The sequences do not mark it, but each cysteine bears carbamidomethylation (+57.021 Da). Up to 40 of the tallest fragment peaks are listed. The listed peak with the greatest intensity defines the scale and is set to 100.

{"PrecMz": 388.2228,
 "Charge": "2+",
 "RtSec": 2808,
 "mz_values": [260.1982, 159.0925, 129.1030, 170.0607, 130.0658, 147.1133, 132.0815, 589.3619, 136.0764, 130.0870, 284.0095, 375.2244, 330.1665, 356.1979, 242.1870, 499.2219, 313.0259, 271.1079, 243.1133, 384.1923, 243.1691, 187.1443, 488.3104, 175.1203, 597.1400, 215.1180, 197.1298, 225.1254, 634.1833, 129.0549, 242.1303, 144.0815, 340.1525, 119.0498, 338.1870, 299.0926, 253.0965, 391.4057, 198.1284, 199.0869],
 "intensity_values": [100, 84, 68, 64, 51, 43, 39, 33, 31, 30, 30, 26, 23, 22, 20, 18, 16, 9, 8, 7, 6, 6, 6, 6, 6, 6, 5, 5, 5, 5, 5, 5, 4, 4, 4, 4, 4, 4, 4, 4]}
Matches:
#1 WTIDLK (confident, 99%)
Mods: none
Molecular formula: C37H58N8O10
Monoisotopic mass: 774.4276 Da
Precursor mass error: +4.5 ppm
Share of listed intensity explained: 54%
Bond coverage: 5 of 5
Order not fixed by the main ion series: none
Assigned peaks: {"260.1982": "y2", "159.0925": "immonium W", "129.1030": "y1-H2O", "147.1133": "y1", "589.3619": "y5", "130.0870": "y1-NH3", "375.2244": "y3", "330.1665": "int TID", "242.1870": "y2-H2O", "243.1691": "y2-NH3", "488.3104": "y4"}

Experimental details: Taxon: Homo sapiens. For digestion, trypsin was used. Method used for fragmentation: HCD.